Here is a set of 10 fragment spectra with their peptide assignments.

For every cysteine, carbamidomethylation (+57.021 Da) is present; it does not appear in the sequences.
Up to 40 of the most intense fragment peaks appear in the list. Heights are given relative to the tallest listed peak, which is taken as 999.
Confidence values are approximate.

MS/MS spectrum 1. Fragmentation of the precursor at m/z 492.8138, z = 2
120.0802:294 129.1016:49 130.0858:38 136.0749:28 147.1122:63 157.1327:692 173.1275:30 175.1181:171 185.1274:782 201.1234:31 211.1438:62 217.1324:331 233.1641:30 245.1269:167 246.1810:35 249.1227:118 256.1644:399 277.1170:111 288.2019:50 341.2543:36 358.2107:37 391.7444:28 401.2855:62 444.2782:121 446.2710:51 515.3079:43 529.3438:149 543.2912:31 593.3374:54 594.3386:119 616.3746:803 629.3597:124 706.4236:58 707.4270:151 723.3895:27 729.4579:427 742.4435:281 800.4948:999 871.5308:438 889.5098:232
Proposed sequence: LAALSQLLR
Assignment confidence: 0.99
Not ruled out: nothing close
Modifications: none
Calculated monoisotopic mass: 983.6128 Da
Mass error: +0.3 ppm
Intensity explained: 65%
Measured neutral mass: 983.613 Da
Fragment annotation:
ion	m/z
y1	175.1181
y2	288.2019
y3	401.2855
y4	529.3438
y5	616.3746
y6	729.4579
y7	800.4948
y8	871.5308
b2	185.1274
b3	256.1644
y7-18(2+)	391.7444
a2	157.1327
int(LS-28)	173.1275
int(LS)	201.1234

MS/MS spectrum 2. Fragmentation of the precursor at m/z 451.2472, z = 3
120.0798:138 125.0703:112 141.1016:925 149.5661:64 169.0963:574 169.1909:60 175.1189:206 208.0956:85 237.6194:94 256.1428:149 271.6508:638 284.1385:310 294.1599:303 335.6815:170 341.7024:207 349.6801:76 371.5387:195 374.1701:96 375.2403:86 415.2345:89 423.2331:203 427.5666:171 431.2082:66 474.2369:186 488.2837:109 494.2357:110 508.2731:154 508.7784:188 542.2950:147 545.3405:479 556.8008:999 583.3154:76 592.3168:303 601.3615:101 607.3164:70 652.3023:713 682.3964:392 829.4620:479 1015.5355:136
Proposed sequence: APAPWFHGIISR
Assignment confidence: 0.99
Not ruled out: nothing close
Modifications: none
Calculated monoisotopic mass: 1350.7197 Da
Mass error: +0.1 ppm
Intensity explained: 65%
Measured neutral mass: 1350.720 Da
Fragment annotation:
ion	m/z
y1	175.1189
y3	375.2403
y5	545.3405
y6	682.3964
y6(2+)	341.7024
y7	829.4620
y7(2+)	415.2345
y8	1015.5355
y8(2+)	508.2731
y9(2+)	556.8008
y9(3+)	371.5387
y10(2+)	592.3168
y11(3+)	427.5666
b2	169.0963
y10-18(2+)	583.3154
a2	141.1016
int(PW-28)	256.1428
int(PW)	284.1385
int(PWF)	431.2082
imm(F)	120.0798
y8(2+)+i	508.7784

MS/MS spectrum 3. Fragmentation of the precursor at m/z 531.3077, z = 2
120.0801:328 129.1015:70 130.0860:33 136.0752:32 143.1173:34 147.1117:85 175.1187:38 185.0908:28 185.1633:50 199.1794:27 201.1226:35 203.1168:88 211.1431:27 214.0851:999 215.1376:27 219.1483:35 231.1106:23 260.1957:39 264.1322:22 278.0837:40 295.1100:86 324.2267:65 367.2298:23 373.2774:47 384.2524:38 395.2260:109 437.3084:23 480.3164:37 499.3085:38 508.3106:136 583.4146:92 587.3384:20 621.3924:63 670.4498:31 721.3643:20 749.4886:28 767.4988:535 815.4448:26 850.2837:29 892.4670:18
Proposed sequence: FM[Oxidation]PSPIIIK
Assignment confidence: 0.99
Not ruled out: nothing close
Modifications: oxidation on M2
Calculated monoisotopic mass: 1060.5991 Da
Mass error: +1.7 ppm
Intensity explained: 53%
Measured neutral mass: 1060.601 Da
Fragment annotation:
ion	m/z
y1	147.1117
y2	260.1957
y3	373.2774
y5	583.4146
y6	670.4498
y7	767.4988
y7(2+)	384.2524
b2	295.1100
y1-18	129.1015
y1-17	130.0860
y7-18	749.4886
b2-64	231.1106
p-64(2+)	499.3085
int(PII)	324.2267
int(PSPI)	395.2260
int(PIII)	437.3084
int(PSPII)	508.3106
int(PSPIII)	621.3924
imm(F)	120.0801

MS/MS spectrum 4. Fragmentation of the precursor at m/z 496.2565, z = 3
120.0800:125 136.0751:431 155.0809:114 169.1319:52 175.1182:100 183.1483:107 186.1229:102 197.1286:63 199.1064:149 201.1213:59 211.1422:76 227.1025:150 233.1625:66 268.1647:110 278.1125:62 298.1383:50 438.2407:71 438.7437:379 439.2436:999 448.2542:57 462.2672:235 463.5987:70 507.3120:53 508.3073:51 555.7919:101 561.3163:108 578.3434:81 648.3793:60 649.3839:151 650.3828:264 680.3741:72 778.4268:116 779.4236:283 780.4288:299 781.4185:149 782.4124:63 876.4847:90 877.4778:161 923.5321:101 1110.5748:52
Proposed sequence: YNVTDLTETFRK
Assignment confidence: 0.90
Not ruled out: nothing close
Modifications: none
Calculated monoisotopic mass: 1485.7464 Da
Mass error: +0.9 ppm
Intensity explained: 39%
Measured neutral mass: 1485.748 Da
Fragment annotation:
ion	m/z
y5	680.3741
y6	781.4185
y9	1110.5748
y9(2+)	555.7919
b2	278.1125
y7-18	876.4847
y7-17	877.4778
y7-17(2+)	439.2436
int(VT)	201.1213
imm(F)	120.0800
imm(Y)	136.0751

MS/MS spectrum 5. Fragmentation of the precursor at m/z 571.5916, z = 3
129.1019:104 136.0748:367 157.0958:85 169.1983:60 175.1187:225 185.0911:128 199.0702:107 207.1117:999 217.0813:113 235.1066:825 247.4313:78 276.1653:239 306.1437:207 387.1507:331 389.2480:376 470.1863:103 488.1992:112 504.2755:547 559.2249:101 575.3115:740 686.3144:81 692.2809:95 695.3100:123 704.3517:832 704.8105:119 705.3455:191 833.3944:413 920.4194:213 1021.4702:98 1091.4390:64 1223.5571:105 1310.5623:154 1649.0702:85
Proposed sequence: AYAPSSDTSEEADLTR
Assignment confidence: 0.99
Not ruled out: nothing close
Modifications: none
Calculated monoisotopic mass: 1711.7537 Da
Mass error: -0.4 ppm
Intensity explained: 87%
Measured neutral mass: 1711.753 Da
Fragment annotation:
ion	m/z
y1	175.1187
y2	276.1653
y3	389.2480
y4	504.2755
y5	575.3115
y6	704.3517
y7	833.3944
y8	920.4194
y9	1021.4702
y12	1310.5623
b2	235.1066
b3	306.1437
b7	692.2809
y13-18(2+)	695.3100
a2	207.1117
int(PS-28)	157.0958
int(PS)	185.0911
int(DT-18)	199.0702
int(DT)	217.0813
int(PSSD)	387.1507
int(PSSDT)	488.1992
imm(Y)	136.0748

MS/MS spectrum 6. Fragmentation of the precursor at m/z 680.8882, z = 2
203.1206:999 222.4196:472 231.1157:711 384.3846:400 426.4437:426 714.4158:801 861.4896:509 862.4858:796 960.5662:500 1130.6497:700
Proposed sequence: MVVAVFPLIESR
Assignment confidence: 0.90
Not ruled out: nothing close
Modifications: none
Calculated monoisotopic mass: 1359.7584 Da
Mass error: +2.5 ppm
Intensity explained: 67%
Measured neutral mass: 1359.762 Da
Fragment annotation:
ion	m/z
y6	714.4158
y7	861.4896
y8	960.5662
y10	1130.6497
b2	231.1157
a2	203.1206

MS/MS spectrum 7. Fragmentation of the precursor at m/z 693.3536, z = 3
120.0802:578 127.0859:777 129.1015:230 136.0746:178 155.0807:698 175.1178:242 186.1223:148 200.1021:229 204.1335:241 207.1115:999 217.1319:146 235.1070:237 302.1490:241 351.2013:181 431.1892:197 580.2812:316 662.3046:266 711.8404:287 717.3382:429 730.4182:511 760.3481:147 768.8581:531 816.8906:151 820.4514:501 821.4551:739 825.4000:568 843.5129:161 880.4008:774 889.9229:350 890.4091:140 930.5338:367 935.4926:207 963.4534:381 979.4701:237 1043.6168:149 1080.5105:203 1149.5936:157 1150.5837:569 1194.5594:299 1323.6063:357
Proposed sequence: QDNTGNYEILSIGGVDVKR
Assignment confidence: 0.90
Not ruled out: nothing close
Modifications: none
Calculated monoisotopic mass: 2077.0440 Da
Mass error: -2.4 ppm
Intensity explained: 10%
Measured neutral mass: 2077.039 Da
Fragment annotation:
ion	m/z
y1	175.1178
y7	730.4182
y9	930.5338
y10	1043.6168
imm(Y)	136.0746

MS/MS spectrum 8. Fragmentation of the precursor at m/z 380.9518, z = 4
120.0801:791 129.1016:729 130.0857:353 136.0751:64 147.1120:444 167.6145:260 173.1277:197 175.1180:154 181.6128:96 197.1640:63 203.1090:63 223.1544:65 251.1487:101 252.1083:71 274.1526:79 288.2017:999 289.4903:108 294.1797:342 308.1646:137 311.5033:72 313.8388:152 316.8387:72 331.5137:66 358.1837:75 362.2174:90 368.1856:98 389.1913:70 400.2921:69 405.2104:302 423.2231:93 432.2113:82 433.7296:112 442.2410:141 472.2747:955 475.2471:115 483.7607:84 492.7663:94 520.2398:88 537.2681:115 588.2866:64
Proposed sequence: KLHNKFDTNEFK
Assignment confidence: 0.90
Not ruled out: nothing close
Modifications: none
Calculated monoisotopic mass: 1519.7783 Da
Mass error: -0.2 ppm
Intensity explained: 48%
Measured neutral mass: 1519.778 Da
Fragment annotation:
ion	m/z
y1	147.1120
y2	294.1797
y3	423.2231
y4	537.2681
b7(2+)	442.2410
b8(2+)	492.7663
y1-18	129.1016
y1-17	130.0857
y3-18	405.2104
y3-18(2+)	203.1090
y4-17	520.2398
b3-17	362.2174
b3-17(2+)	181.6128
b7-17(2+)	433.7296
b8-18(2+)	483.7607
imm(F)	120.0801

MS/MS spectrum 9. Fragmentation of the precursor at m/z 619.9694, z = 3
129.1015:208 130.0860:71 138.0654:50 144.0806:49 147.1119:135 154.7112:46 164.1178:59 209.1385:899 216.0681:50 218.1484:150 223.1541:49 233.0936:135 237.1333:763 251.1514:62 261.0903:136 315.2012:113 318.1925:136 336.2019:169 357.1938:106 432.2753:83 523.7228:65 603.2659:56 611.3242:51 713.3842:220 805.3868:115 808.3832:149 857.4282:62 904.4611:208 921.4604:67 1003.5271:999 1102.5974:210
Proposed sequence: MEVDEAKQDVPATEPAK
Assignment confidence: 0.90
Not ruled out: nothing close
Modifications: none
Calculated monoisotopic mass: 1856.8826 Da
Mass error: +2.0 ppm
Intensity explained: 24%
Measured neutral mass: 1856.886 Da
Fragment annotation:
ion	m/z
y1	147.1119
y2	218.1484
y3	315.2012
y7	713.3842
y7(2+)	357.1938
b2	261.0903
b9(2+)	523.7228
y1-18	129.1015
y1-17	130.0860
a2	233.0936

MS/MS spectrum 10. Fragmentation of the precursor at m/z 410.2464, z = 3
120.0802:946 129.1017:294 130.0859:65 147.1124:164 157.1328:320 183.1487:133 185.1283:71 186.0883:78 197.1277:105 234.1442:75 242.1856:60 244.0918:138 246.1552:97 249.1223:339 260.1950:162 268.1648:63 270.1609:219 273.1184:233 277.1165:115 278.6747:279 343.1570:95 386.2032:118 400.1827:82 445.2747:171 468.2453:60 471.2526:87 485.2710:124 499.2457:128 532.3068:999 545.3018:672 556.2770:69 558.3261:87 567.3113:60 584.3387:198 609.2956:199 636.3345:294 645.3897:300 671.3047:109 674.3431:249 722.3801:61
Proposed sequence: IKDQVLSGQLK
Assignment confidence: 0.99
Not ruled out: nothing close
Modifications: none
Calculated monoisotopic mass: 1227.7187 Da
Mass error: -1.1 ppm
Intensity explained: 39%
Measured neutral mass: 1227.717 Da
Fragment annotation:
ion	m/z
y1	147.1124
y2	260.1950
y4	445.2747
y5	532.3068
y6	645.3897
y10(2+)	558.3261
b2	242.1856
b4	485.2710
b5	584.3387
y1-18	129.1017
y1-17	130.0859
b4-17	468.2453
b5-17	567.3113
int(SGQ)	273.1184
int(LSGQ)	386.2032
int(KDQV)	471.2526

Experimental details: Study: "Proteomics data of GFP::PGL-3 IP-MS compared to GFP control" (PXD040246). Organism: Caenorhabditis elegans. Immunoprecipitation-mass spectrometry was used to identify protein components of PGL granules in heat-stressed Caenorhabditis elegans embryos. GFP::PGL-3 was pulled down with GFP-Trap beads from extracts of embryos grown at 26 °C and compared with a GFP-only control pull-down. Experimental condition: material: embryos; treatment: heat stress (26 °C); extract: GFP-Trap immunoprecipitation. Digestion: trypsin. The measurements used Orbitrap Exploris 480 as the mass spectrometer and HCD for fragmentation.